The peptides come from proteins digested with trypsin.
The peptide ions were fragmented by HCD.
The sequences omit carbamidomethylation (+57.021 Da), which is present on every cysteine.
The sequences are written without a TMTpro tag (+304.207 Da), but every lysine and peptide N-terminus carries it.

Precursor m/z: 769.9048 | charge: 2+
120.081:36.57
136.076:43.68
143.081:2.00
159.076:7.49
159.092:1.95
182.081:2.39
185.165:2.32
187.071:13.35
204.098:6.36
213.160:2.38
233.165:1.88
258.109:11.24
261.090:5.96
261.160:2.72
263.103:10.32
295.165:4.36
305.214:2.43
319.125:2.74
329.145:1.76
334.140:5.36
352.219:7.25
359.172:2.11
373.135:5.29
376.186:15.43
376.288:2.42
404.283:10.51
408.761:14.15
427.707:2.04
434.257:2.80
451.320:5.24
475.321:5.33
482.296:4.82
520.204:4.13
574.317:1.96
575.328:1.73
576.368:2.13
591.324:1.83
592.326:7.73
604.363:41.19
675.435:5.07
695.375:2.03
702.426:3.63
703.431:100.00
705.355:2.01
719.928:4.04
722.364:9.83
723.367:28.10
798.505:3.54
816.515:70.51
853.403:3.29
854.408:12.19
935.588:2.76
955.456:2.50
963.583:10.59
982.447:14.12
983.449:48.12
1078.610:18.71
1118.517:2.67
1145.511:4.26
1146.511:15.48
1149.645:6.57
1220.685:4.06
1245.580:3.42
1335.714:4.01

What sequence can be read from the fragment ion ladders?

The neutral mass calculated from the precursor m/z 769.9048 and charge 2+ is 1537.795 Da.

Series: b; read from: N-terminus; start: a proton (1.007):
b1 404.283: +403.276 = V with the terminal +304.21
b2 475.321: +71.038 = A
b3 604.363: +129.042 = E
b4 703.431: +99.068 = V
b5 816.515: +113.084 = L/I
b6 963.583: +147.068 = F
b7 1078.610: +115.027 = D
b8 1149.645: +71.035 = A
b9 1220.685: +71.040 = A
b10 1335.714: +115.029 = D
How far from the last b ion to MH+ minus water? 185.08 = possibly A + N, or G + Q

From these steps alone: VAEVLFDAAD[gap 185.08]. L is written for L/I.

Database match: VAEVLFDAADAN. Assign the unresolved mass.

AN accounts for the 185.08 gap (calc. 185.080).
The peptide's calculated mass is 1537.795 Da.

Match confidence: 99%
Peak labels: 120.081 is F immonium, 143.081 is int(AA), 185.165 is int(VL-28), 187.071 is y2-17, 204.098 is y2, 213.160 is int(VL), 233.165 is int(LF-28), 258.109 is int(DAA), 261.160 is int(LF), 263.103 is int(FD), 305.214 is intact tag, 319.125 is y3, 329.145 is int(AADA), 334.140 is int(FDA), 373.135 is y4-17, 376.186 is int(LFD), 376.288 is a1, 404.283 is b1, 475.321 is b2, 576.368 is a3, 604.363 is b3, 675.435 is a4, 703.431 is b4, 798.505 is b5-18, 816.515 is b5, 935.588 is a6, 963.583 is b6, 1078.610 is b7, 1149.645 is b8, 1220.685 is b9, 1335.714 is b10